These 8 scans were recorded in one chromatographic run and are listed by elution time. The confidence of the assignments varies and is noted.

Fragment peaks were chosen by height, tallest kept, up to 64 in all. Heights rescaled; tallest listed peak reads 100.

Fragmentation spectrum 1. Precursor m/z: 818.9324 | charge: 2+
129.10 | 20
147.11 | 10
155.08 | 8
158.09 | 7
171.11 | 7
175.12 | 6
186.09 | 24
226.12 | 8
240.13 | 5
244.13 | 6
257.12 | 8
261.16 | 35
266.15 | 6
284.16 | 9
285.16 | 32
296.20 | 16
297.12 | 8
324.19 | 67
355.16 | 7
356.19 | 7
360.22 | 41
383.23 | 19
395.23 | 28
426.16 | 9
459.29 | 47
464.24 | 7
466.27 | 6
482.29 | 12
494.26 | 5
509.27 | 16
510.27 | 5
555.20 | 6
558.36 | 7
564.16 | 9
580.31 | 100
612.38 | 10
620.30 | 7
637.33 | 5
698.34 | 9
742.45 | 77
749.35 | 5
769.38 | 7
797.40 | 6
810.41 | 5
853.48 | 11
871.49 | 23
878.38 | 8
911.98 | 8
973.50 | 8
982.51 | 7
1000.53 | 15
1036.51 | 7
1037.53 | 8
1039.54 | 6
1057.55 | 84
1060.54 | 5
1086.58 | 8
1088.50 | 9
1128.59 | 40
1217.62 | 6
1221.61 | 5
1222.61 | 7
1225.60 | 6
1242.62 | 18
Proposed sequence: (pyro)-QIVANAGEEPSVVVNK [very high]
Measured neutral mass: 1635.850 Da
Fragment matches:
129.10 | 20 y1-H2O+
147.11 | 10 y1+
155.08 | 8 unknown
158.09 | 7 internal AN-CO
171.11 | 7 internal VA
175.12 | 6 unknown
186.09 | 24 internal AN
226.12 | 8 unknown
240.13 | 5 unknown
244.13 | 6 y2-NH3+
257.12 | 8 internal ANA
261.16 | 35 y2+
266.15 | 6 internal PSV-H2O
284.16 | 9 internal PSV
285.16 | 32 internal VAN
296.20 | 16 a3+
297.12 | 8 unknown
324.19 | 67 b3+
355.16 | 7 unknown
356.19 | 7 internal VANA
360.22 | 41 y3+
383.23 | 19 internal PSVV
395.23 | 28 b4+
426.16 | 9 unknown
459.29 | 47 y4+
464.24 | 7 unknown
466.27 | 6 unknown
482.29 | 12 internal PSVVV
494.26 | 5 unknown
509.27 | 16 b5+
510.27 | 5 unknown
555.20 | 6 unknown
558.36 | 7 y5+
564.16 | 9 unknown
580.31 | 100 b6+
612.38 | 10 unknown
620.30 | 7 b7-NH3+
637.33 | 5 b7+
698.34 | 9 unknown
742.45 | 77 y7+
749.35 | 5 b8-NH3+
769.38 | 7 unknown
797.40 | 6 unknown
810.41 | 5 unknown
853.48 | 11 y8-H2O+
871.49 | 23 y8+
878.38 | 8 b9-NH3+
911.98 | 8 unknown
973.50 | 8 unknown
982.51 | 7 y9-H2O+
1000.53 | 15 y9+
1036.51 | 7 unknown
1037.53 | 8 unknown
1039.54 | 6 y10-H2O+
1057.55 | 84 y10+
1060.54 | 5 unknown
1086.58 | 8 unknown
1088.50 | 9 unknown
1128.59 | 40 y11+
1217.62 | 6 unknown
1221.61 | 5 unknown
1222.61 | 7 unknown
1225.60 | 6 y12-NH3+
1242.62 | 18 y12+

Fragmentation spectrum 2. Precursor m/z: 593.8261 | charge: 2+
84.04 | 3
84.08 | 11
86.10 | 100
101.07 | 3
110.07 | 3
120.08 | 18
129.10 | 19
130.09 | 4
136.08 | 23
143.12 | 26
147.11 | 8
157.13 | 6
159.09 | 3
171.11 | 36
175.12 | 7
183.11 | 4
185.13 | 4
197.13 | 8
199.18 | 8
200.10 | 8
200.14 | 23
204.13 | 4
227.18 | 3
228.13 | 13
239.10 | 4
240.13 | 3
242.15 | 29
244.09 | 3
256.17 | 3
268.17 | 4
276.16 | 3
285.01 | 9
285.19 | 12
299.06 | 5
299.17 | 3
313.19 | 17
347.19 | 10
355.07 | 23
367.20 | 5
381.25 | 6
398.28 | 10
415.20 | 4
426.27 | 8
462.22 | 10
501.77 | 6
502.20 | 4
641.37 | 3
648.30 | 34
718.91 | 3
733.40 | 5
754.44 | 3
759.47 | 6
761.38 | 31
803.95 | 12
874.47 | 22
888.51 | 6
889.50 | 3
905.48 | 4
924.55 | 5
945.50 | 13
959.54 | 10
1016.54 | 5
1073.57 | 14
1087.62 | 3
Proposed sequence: LGAALIWDAEK [very high]
Measured neutral mass: 1185.638 Da
Fragment matches:
84.04 | 3 E-H2O immonium
84.08 | 11 K-NH3 immonium
86.10 | 100 L/I immonium
101.07 | 3 unknown
110.07 | 3 unknown
120.08 | 18 unknown
129.10 | 19 y1-H2O+
130.09 | 4 y1-NH3+
136.08 | 23 unknown
143.12 | 26 a2+
147.11 | 8 y1+
157.13 | 6 internal AL-CO
159.09 | 3 W immonium
171.11 | 36 b2+
175.12 | 7 unknown
183.11 | 4 unknown
185.13 | 4 internal AL
197.13 | 8 unknown
199.18 | 8 internal LI-CO
200.10 | 8 internal GAA
200.14 | 23 unknown
204.13 | 4 unknown
227.18 | 3 internal LI
228.13 | 13 unknown
239.10 | 4 unknown
240.13 | 3 unknown
242.15 | 29 b3+
244.09 | 3 unknown
256.17 | 3 internal AAL
268.17 | 4 unknown
276.16 | 3 y2+
285.01 | 9 unknown
285.19 | 12 a4+
299.06 | 5 unknown
299.17 | 3 unknown
313.19 | 17 b4+
347.19 | 10 y3+
355.07 | 23 unknown
367.20 | 5 unknown
381.25 | 6 unknown
398.28 | 10 a5+
415.20 | 4 internal IWD
426.27 | 8 b5+
462.22 | 10 y4+
501.77 | 6 unknown
502.20 | 4 internal WDAE
641.37 | 3 unknown
648.30 | 34 y5+
718.91 | 3 unknown
733.40 | 5 unknown
754.44 | 3 unknown
759.47 | 6 unknown
761.38 | 31 y6+
803.95 | 12 unknown
874.47 | 22 y7+
888.51 | 6 unknown
889.50 | 3 unknown
905.48 | 4 unknown
924.55 | 5 unknown
945.50 | 13 y8+
959.54 | 10 unknown
1016.54 | 5 y9+
1073.57 | 14 y10+
1087.62 | 3 unknown

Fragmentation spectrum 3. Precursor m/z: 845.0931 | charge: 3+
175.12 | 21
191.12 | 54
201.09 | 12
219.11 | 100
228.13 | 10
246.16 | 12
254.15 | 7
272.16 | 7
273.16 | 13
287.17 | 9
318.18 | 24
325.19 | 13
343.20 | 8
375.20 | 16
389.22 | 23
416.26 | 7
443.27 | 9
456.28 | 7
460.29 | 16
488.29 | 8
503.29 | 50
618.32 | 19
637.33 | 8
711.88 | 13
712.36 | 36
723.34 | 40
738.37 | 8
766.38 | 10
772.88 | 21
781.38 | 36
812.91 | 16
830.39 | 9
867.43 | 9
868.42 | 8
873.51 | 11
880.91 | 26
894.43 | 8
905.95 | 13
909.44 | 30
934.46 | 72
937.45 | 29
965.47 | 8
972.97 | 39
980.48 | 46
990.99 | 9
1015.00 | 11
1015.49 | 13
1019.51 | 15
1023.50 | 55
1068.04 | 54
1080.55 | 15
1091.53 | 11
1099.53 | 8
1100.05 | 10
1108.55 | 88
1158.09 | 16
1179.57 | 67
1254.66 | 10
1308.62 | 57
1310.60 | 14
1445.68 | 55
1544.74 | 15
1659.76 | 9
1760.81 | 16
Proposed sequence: FAVGLTAITDVHEAQAQYDSAVAR [very high]
Measured neutral mass: 2532.257 Da
Fragment matches:
175.12 | 21 y1+
191.12 | 54 a2+
201.09 | 12 internal EA
219.11 | 100 b2+
228.13 | 10 internal AVG
246.16 | 12 y2+
254.15 | 7 internal GLT-H2O
272.16 | 7 internal GLT
273.16 | 13 unknown
287.17 | 9 unknown
318.18 | 24 b3+
325.19 | 13 unknown
343.20 | 8 internal GLTA
375.20 | 16 b4+
389.22 | 23 unknown
416.26 | 7 y4+
443.27 | 9 unknown
456.28 | 7 unknown
460.29 | 16 a5+
488.29 | 8 b5+
503.29 | 50 y5+
618.32 | 19 y6+
637.33 | 8 unknown
711.88 | 13 unknown
712.36 | 36 unknown
723.34 | 40 y13++
738.37 | 8 unknown
766.38 | 10 unknown
772.88 | 21 y14++
781.38 | 36 y7+
812.91 | 16 b16++
830.39 | 9 y15++
867.43 | 9 unknown
868.42 | 8 unknown
873.51 | 11 unknown
880.91 | 26 y16++
894.43 | 8 unknown
905.95 | 13 unknown
909.44 | 30 y8+
934.46 | 72 unknown
937.45 | 29 y17++
965.47 | 8 unknown
972.97 | 39 y18++
980.48 | 46 y9+
990.99 | 9 unknown
1015.00 | 11 unknown
1015.49 | 13 unknown
1019.51 | 15 unknown
1023.50 | 55 y19++
1068.04 | 54 unknown
1080.55 | 15 unknown
1091.53 | 11 unknown
1099.53 | 8 y21-H2O++
1100.05 | 10 unknown
1108.55 | 88 y10+
1158.09 | 16 y22++
1179.57 | 67 y11+
1254.66 | 10 unknown
1308.62 | 57 y12+
1310.60 | 14 unknown
1445.68 | 55 y13+
1544.74 | 15 y14+
1659.76 | 9 y15+
1760.81 | 16 y16+

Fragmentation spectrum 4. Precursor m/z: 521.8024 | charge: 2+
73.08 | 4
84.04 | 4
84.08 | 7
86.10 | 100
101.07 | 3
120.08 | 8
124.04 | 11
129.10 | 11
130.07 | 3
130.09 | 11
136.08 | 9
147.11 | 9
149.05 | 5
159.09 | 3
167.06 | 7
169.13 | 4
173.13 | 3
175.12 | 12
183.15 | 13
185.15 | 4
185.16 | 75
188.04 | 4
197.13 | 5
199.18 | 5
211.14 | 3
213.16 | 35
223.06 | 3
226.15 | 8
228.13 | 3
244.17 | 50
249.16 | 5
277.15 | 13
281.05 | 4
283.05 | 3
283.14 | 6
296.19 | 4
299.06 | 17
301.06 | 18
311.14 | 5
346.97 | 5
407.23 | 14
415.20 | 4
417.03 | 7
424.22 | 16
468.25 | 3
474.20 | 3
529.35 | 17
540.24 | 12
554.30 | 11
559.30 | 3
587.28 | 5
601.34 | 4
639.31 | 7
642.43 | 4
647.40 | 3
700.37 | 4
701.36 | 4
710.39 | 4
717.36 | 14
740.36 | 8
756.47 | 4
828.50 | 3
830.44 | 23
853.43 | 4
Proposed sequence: VLIYFYPK [very high]
Measured neutral mass: 1041.590 Da
Fragment matches:
73.08 | 4 unknown
84.04 | 4 unknown
84.08 | 7 K-NH3 immonium
86.10 | 100 L/I immonium
101.07 | 3 unknown
120.08 | 8 F immonium
124.04 | 11 unknown
129.10 | 11 y1-H2O+
130.07 | 3 unknown
130.09 | 11 y1-NH3+
136.08 | 9 Y immonium
147.11 | 9 y1+
149.05 | 5 unknown
159.09 | 3 unknown
167.06 | 7 unknown
169.13 | 4 unknown
173.13 | 3 unknown
175.12 | 12 unknown
183.15 | 13 unknown
185.15 | 4 unknown
185.16 | 75 a2+
188.04 | 4 unknown
197.13 | 5 unknown
199.18 | 5 unknown
211.14 | 3 unknown
213.16 | 35 b2+
223.06 | 3 unknown
226.15 | 8 y2-H2O+
228.13 | 3 unknown
244.17 | 50 y2+
249.16 | 5 internal IY-CO
277.15 | 13 internal IY
281.05 | 4 unknown
283.05 | 3 unknown
283.14 | 6 internal YF-CO
296.19 | 4 unknown
299.06 | 17 unknown
301.06 | 18 unknown
311.14 | 5 internal YF
346.97 | 5 unknown
407.23 | 14 y3+
415.20 | 4 unknown
417.03 | 7 unknown
424.22 | 16 internal IYF
468.25 | 3 unknown
474.20 | 3 internal YFY
529.35 | 17 unknown
540.24 | 12 unknown
554.30 | 11 y4+
559.30 | 3 unknown
587.28 | 5 internal IYFY
601.34 | 4 unknown
639.31 | 7 unknown
642.43 | 4 unknown
647.40 | 3 unknown
700.37 | 4 unknown
701.36 | 4 unknown
710.39 | 4 unknown
717.36 | 14 y5+
740.36 | 8 unknown
756.47 | 4 unknown
828.50 | 3 unknown
830.44 | 23 y6+
853.43 | 4 unknown

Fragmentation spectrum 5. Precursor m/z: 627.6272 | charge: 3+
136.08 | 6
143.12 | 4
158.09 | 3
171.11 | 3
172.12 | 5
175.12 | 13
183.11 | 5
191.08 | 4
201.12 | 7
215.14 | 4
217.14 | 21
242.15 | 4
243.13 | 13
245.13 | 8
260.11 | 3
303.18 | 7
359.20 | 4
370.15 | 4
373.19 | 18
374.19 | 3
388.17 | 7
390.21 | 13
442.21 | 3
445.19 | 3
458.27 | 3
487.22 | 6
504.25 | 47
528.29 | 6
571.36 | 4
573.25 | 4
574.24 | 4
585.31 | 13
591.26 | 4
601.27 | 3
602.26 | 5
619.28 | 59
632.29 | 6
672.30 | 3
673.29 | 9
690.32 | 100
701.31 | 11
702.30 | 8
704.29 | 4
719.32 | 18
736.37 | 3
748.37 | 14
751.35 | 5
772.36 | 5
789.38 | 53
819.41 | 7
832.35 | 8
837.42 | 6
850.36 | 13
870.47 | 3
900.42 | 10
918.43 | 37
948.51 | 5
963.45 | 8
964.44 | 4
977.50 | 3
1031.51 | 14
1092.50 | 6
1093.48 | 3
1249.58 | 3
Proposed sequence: MIQMQSMLEVADNSGAR [very high]
Measured neutral mass: 1879.860 Da
Fragment matches:
136.08 | 6 unknown
143.12 | 4 internal VA-CO
158.09 | 3 y1-NH3+
171.11 | 3 internal VA
172.12 | 5 unknown
175.12 | 13 y1+
183.11 | 5 unknown
191.08 | 4 unknown
201.12 | 7 unknown
215.14 | 4 internal LE-CO
217.14 | 21 a2+
242.15 | 4 internal IQ
243.13 | 13 internal LE
245.13 | 8 b2+
260.11 | 3 internal QM
303.18 | 7 y3+
359.20 | 4 unknown
370.15 | 4 unknown
373.19 | 18 b3+
374.19 | 3 unknown
388.17 | 7 internal QMQ
390.21 | 13 y4+
442.21 | 3 unknown
445.19 | 3 unknown
458.27 | 3 unknown
487.22 | 6 y5-NH3+
504.25 | 47 y5+
528.29 | 6 unknown
571.36 | 4 unknown
573.25 | 4 unknown
574.24 | 4 unknown
585.31 | 13 unknown
591.26 | 4 unknown
601.27 | 3 y6-H2O+
602.26 | 5 y6-NH3+
619.28 | 59 y6+
632.29 | 6 b5+
672.30 | 3 y7-H2O+
673.29 | 9 y7-NH3+
690.32 | 100 y7+
701.31 | 11 b6-H2O+
702.30 | 8 b6-NH3+
704.29 | 4 unknown
719.32 | 18 b6+
736.37 | 3 unknown
748.37 | 14 unknown
751.35 | 5 unknown
772.36 | 5 y8-NH3+
789.38 | 53 y8+
819.41 | 7 unknown
832.35 | 8 b7-H2O+
837.42 | 6 unknown
850.36 | 13 b7+
870.47 | 3 unknown
900.42 | 10 y9-H2O+
918.43 | 37 y9+
948.51 | 5 unknown
963.45 | 8 b8+
964.44 | 4 unknown
977.50 | 3 unknown
1031.51 | 14 y10+
1092.50 | 6 b9+
1093.48 | 3 unknown
1249.58 | 3 y12+

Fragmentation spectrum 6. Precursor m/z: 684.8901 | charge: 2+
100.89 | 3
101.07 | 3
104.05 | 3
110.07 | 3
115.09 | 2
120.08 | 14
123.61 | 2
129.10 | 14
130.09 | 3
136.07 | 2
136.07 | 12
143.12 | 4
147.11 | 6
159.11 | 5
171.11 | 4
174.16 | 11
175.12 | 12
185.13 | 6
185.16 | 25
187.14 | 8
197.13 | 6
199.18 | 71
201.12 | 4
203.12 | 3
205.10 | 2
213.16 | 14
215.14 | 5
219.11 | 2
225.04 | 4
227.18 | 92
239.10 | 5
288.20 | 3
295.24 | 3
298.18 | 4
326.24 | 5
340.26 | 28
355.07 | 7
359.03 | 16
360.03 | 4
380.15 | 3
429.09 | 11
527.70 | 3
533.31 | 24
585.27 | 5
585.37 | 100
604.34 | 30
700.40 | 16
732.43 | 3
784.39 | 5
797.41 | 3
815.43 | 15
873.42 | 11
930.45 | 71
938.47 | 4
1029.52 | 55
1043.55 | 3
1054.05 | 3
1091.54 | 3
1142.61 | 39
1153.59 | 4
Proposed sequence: LLLVDDDPSLLR [low]; else ILIVDDDPSLLR [low]
Mass alone cannot separate the I and L versions.
Measured neutral mass: 1367.766 Da
Fragment matches, taking the likeliest candidate:
100.89 | 3 unknown
101.07 | 3 unknown
104.05 | 3 unknown
110.07 | 3 unknown
115.09 | 2 unknown
120.08 | 14 unknown
123.61 | 2 unknown
129.10 | 14 unknown
130.09 | 3 unknown
136.07 | 2 unknown
136.07 | 12 unknown
143.12 | 4 unknown
147.11 | 6 unknown
159.11 | 5 unknown
171.11 | 4 unknown
174.16 | 11 unknown
175.12 | 12 y1+
185.13 | 6 unknown
185.16 | 25 internal LV-CO
187.14 | 8 unknown
197.13 | 6 unknown
199.18 | 71 a2+
201.12 | 4 internal SL
203.12 | 3 unknown
205.10 | 2 unknown
213.16 | 14 internal LV
215.14 | 5 unknown
219.11 | 2 unknown
225.04 | 4 unknown
227.18 | 92 b2+
239.10 | 5 unknown
288.20 | 3 y2+
295.24 | 3 unknown
298.18 | 4 internal PSL
326.24 | 5 internal LLV
340.26 | 28 b3+
355.07 | 7 unknown
359.03 | 16 unknown
360.03 | 4 unknown
380.15 | 3 unknown
429.09 | 11 unknown
527.70 | 3 unknown
533.31 | 24 unknown
585.27 | 5 unknown
585.37 | 100 y5+
604.34 | 30 unknown
700.40 | 16 y6+
732.43 | 3 unknown
784.39 | 5 unknown
797.41 | 3 y7-H2O+
815.43 | 15 y7+
873.42 | 11 unknown
930.45 | 71 y8+
938.47 | 4 unknown
1029.52 | 55 y9+
1043.55 | 3 unknown
1054.05 | 3 unknown
1091.54 | 3 unknown
1142.61 | 39 y10+
1153.59 | 4 unknown

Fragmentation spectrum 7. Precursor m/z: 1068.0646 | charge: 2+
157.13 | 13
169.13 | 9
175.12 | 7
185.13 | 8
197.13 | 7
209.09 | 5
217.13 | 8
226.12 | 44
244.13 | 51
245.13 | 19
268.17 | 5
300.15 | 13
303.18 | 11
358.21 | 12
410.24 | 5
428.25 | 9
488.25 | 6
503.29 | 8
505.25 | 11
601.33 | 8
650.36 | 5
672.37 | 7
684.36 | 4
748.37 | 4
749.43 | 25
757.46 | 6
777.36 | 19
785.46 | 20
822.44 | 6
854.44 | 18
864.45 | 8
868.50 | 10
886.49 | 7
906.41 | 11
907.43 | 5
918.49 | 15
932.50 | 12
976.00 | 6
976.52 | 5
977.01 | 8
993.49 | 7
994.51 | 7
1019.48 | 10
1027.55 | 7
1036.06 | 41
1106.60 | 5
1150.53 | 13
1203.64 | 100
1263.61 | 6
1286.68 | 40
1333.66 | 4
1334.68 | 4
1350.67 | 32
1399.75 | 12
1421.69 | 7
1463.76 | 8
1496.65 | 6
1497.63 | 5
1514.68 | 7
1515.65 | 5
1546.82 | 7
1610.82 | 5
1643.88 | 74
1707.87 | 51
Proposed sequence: AIDKPFIM(ox)PIEDVFSIAGR [very high]
Measured neutral mass: 2134.115 Da
Fragment matches:
157.13 | 13 a2+
169.13 | 9 unknown
175.12 | 7 y1+
185.13 | 8 b2+
197.13 | 7 unknown
209.09 | 5 unknown
217.13 | 8 internal PF-CO
226.12 | 44 unknown
244.13 | 51 internal DK
245.13 | 19 internal PF
268.17 | 5 unknown
300.15 | 13 b3+
303.18 | 11 y3+
358.21 | 12 internal PFI
410.24 | 5 b4-H2O+
428.25 | 9 b4+
488.25 | 6 y9-H2O++
503.29 | 8 y5+
505.25 | 11 internal PFIM(ox)
601.33 | 8 unknown
650.36 | 5 y6+
672.37 | 7 b6+
684.36 | 4 unknown
748.37 | 4 unknown
749.43 | 25 y7+
757.46 | 6 a7+
777.36 | 19 unknown
785.46 | 20 b7+
822.44 | 6 y15-CH4SO++
854.44 | 18 y15++
864.45 | 8 y8+
868.50 | 10 unknown
886.49 | 7 y16-CH4SO++
906.41 | 11 unknown
907.43 | 5 unknown
918.49 | 15 y16++
932.50 | 12 b8+
976.00 | 6 y17++
976.52 | 5 unknown
977.01 | 8 unknown
993.49 | 7 unknown
994.51 | 7 unknown
1019.48 | 10 unknown
1027.55 | 7 unknown
1036.06 | 41 parent-CH4SO++
1106.60 | 5 unknown
1150.53 | 13 unknown
1203.64 | 100 y11+
1263.61 | 6 unknown
1286.68 | 40 y12-CH4SO+
1333.66 | 4 y12-NH3+
1334.68 | 4 unknown
1350.67 | 32 y12+
1399.75 | 12 y13-CH4SO+
1421.69 | 7 unknown
1463.76 | 8 y13+
1496.65 | 6 unknown
1497.63 | 5 unknown
1514.68 | 7 unknown
1515.65 | 5 unknown
1546.82 | 7 y14-CH4SO+
1610.82 | 5 y14+
1643.88 | 74 y15-CH4SO+
1707.87 | 51 y15+

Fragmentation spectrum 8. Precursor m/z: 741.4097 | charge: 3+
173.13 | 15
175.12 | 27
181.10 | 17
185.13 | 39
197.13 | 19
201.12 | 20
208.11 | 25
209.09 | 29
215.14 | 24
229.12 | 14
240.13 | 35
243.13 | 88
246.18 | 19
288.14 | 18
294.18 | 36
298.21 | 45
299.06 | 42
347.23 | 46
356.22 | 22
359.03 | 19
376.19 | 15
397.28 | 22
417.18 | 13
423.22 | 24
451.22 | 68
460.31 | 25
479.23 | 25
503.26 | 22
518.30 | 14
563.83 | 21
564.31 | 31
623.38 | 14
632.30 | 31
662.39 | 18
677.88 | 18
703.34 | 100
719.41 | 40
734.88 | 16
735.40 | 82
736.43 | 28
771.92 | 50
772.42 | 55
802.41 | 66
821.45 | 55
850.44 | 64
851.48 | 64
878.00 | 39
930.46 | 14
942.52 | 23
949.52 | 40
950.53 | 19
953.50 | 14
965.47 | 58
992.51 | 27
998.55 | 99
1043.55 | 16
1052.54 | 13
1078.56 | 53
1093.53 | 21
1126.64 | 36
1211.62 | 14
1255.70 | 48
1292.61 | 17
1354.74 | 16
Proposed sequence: QPLELVGMVEKFDLYITVK [very high]
Measured neutral mass: 2221.207 Da
Fragment matches:
173.13 | 15 internal TV-CO
175.12 | 27 unknown
181.10 | 17 unknown
185.13 | 39 unknown
197.13 | 19 internal IT-H2O
201.12 | 20 internal TV
208.11 | 25 b2-H2O+
209.09 | 29 b2-NH3+
215.14 | 24 internal IT
229.12 | 14 internal VE
240.13 | 35 unknown
243.13 | 88 internal LE
246.18 | 19 y2+
288.14 | 18 internal VGM
294.18 | 36 unknown
298.21 | 45 unknown
299.06 | 42 unknown
347.23 | 46 y3+
356.22 | 22 internal LEL
359.03 | 19 unknown
376.19 | 15 internal FDL
397.28 | 22 unknown
417.18 | 13 internal GMVE
423.22 | 24 unknown
451.22 | 68 b4-NH3+
460.31 | 25 y4+
479.23 | 25 unknown
503.26 | 22 unknown
518.30 | 14 unknown
563.83 | 21 y9++
564.31 | 31 b5-NH3+
623.38 | 14 y5+
632.30 | 31 unknown
662.39 | 18 b6-H2O+
677.88 | 18 y11++
703.34 | 100 unknown
719.41 | 40 b7-H2O+
734.88 | 16 b13-H2O++
735.40 | 82 parent-H2O+++
736.43 | 28 unknown
771.92 | 50 y13++
772.42 | 55 y13++ 13C
802.41 | 66 unknown
821.45 | 55 y14++
850.44 | 64 b8-H2O+
851.48 | 64 y7+
878.00 | 39 y15++
930.46 | 14 unknown
942.52 | 23 y16++
949.52 | 40 b9-H2O+
950.53 | 19 unknown
953.50 | 14 unknown
965.47 | 58 unknown
992.51 | 27 unknown
998.55 | 99 y8+
1043.55 | 16 unknown
1052.54 | 13 unknown
1078.56 | 53 b10-H2O+
1093.53 | 21 unknown
1126.64 | 36 y9+
1211.62 | 14 unknown
1255.70 | 48 y10+
1292.61 | 17 unknown
1354.74 | 16 y11+

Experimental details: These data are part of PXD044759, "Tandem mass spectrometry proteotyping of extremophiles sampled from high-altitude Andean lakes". Environmental isolates cultivated from high-altitude Andean lakes were identified by tandem mass spectrometry proteotyping and compared with 16S rRNA gene sequencing. This dataset holds the shotgun proteome of isolate SS13, a potential new genus related to Chromatiaceae/Alteromonadaceae, searched against a Rheinheimera pan-proteome and its own genome-derived database. Cells grown in liquid culture; proteins loaded on SP3 beads, reduced, alkylated and trypsin-digested; peptides analysed by shotgun LC-MS/MS on a Q Exactive HF. Conditions of this sample: organism: unclassified Chromatiaceae bacterium; strain: isolate SS13; material: cells. The digest was prepared with trypsin. Acquisition was done on Q Exactive HF.